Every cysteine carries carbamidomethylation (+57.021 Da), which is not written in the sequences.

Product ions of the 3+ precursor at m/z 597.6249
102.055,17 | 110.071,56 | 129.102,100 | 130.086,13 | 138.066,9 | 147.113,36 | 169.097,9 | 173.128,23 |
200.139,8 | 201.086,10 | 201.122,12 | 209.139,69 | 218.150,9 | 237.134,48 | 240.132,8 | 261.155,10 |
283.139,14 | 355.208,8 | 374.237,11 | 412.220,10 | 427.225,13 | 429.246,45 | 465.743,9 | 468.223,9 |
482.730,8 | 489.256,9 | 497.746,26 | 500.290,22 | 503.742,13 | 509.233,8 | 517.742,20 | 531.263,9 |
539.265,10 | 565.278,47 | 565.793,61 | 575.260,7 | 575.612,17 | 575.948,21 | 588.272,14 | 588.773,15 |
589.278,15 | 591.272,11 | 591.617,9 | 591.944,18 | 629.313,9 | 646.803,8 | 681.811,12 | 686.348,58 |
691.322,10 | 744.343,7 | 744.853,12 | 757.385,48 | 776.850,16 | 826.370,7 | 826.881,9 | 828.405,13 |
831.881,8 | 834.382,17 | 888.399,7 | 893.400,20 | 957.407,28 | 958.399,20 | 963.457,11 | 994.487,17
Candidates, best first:
1) KAEKVDM(diox)EAAGEAPANK 0.85
Modified residues: dioxidation on M7 | Precursor error: +0.7 ppm | Matched intensity: 40% | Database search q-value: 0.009 | Protein: Small ribosomal subunit protein uS2 (rpsB, A0AB37MFR7) | Location: 229-245 | Precursor neutral mass: 1789.853 Da | Residues whose order the peaks leave open: E3-E8, P14-A15
Ions assigned: [(102.055, "imm(E)"), (129.102, "y1-18"), (130.086, "y1-17"), (147.113, "y1"), (200.139, "b2"), (240.132, "internal APA"), (261.155, "y2"), (283.139, "internal PAN"), (412.220, "y4-17"), (429.246, "y4"), (500.290, "y5"), (509.233, "b9-17(2+)"), (517.742, "b9(2+)"), (591.617, "p-18(3+)"), (591.944, "p-17(3+)"), (629.313, "y6"), (681.811, "b13(2+)"), (686.348, "y7"), (757.385, "y8"), (828.405, "y9"), (831.881, "y16(2+)"), (963.457, "b8")]

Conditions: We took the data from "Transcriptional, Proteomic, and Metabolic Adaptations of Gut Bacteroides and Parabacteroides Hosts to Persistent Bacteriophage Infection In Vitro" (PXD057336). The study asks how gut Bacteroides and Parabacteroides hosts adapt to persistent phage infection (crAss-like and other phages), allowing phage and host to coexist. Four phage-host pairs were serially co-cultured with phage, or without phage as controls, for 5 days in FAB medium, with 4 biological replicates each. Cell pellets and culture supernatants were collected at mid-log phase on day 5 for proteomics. Peptides were generated by digestion with trypsin. Measured on Orbitrap Exploris 480 (HCD).